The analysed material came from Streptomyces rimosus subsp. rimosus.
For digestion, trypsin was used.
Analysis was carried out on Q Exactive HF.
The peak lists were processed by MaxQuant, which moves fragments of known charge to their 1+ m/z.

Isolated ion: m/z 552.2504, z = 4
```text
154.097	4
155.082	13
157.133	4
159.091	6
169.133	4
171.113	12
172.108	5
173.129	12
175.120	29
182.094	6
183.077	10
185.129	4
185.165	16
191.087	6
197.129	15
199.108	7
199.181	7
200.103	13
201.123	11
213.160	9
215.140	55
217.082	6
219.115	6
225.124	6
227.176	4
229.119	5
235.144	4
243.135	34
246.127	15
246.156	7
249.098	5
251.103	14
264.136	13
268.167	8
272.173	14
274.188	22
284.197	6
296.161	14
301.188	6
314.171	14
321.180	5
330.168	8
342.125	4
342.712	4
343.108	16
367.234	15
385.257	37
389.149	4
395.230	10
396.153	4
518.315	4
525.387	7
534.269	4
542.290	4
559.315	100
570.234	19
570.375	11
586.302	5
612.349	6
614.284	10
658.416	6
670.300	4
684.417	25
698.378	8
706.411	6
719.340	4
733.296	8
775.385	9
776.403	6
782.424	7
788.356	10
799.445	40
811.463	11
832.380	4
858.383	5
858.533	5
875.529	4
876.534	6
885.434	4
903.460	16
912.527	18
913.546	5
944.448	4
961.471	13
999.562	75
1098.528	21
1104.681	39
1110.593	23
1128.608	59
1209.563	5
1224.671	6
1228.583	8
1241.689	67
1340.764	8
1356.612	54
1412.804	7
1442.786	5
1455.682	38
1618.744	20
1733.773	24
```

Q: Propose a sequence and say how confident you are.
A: QAC(+57.02)LDYVEEHWTDMRPR
Certainty: 99%

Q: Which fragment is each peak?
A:
m/z 175.120: y1
m/z 272.173: y2
m/z 559.315: y4
m/z 775.385: y6
m/z 961.471: y7
m/z 1098.528: y8
m/z 614.284: y9 2+
m/z 1356.612: y10
m/z 1455.682: y11
m/z 1618.744: y12
m/z 1733.773: y13
m/z 200.103: b2
m/z 542.290: y4-NH3
m/z 944.448: y7-NH3
m/z 1209.563: y9-H2O
m/z 670.300: y10-NH3 2+
m/z 719.340: y11-H2O 2+
m/z 858.383: y13-H2O 2+
m/z 182.094: b2-H2O
m/z 183.077: b2-NH3
m/z 342.125: b3-H2O
m/z 343.108: b3-NH3
m/z 570.234: b5-H2O
m/z 733.296: b6-H2O
m/z 172.108: a2
m/z 389.149: internal-C(+57.02)LD
m/z 396.153: internal-EEH
m/z 159.091: imm(W)

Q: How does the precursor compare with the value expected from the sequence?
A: The computed m/z is 552.2506; the error is therefore -0.3 ppm.

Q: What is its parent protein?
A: MbtH-like protein (SRIMR7_26650, A0ABY3Z7K5), residues 45 to 61.

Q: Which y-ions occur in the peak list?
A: y1, y2, y4, y6, y7, y8, y9, y10, y11, y12 and y13.